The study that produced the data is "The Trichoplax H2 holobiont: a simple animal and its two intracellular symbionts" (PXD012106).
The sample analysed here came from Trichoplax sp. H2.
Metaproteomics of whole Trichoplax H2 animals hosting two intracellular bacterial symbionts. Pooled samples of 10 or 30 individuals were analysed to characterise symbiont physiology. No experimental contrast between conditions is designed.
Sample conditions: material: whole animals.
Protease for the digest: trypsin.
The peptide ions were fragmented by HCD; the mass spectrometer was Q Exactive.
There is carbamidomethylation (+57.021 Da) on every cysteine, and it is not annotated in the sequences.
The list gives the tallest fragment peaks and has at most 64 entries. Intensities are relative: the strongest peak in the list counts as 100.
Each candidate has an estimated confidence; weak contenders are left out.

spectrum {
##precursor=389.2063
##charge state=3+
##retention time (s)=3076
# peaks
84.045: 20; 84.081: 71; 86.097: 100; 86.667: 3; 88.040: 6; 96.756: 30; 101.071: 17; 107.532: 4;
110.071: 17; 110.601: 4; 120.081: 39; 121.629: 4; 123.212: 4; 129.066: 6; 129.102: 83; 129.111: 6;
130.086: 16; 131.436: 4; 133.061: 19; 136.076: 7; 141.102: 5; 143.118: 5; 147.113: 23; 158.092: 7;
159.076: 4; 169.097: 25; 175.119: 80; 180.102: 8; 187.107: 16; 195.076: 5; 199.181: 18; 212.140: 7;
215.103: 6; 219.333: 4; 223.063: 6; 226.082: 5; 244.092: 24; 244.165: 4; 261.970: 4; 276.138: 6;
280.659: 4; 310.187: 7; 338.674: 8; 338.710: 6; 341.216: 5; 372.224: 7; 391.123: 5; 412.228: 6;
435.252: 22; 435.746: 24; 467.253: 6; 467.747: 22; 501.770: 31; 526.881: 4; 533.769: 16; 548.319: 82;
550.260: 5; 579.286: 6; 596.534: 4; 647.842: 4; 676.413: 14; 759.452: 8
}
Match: VDQM[Oxidation]KPYLR
Conf.: 99%
Other possibilities: none
Mods: oxidation on M4 | Molecular formula: C51H84N14O15S | Precursor error: +0.8 ppm | Bond coverage: 6 of 8 | Protein: Large ribosomal subunit protein eL6 (TRIADDRAFT_37142, B3RMU2)
Matched peaks: 175.119 y(1), 548.319 y(4), 676.413 y(5), 338.710 y(5)^2, 412.228 y(6)^2, 533.769 y(8)^2, 215.103 b(2), 158.092 y(1)-NH3, 759.452 y(6)-CH4SO, 467.747 y(7)-NH3^2, 501.770 y(8)-CH4SO^2, 187.107 a(2), 84.045 immonium Q-NH3, 84.081 immonium K-NH3, 86.097 immonium L/I, 88.040 immonium D, 101.071 immonium Q, 136.076 immonium Y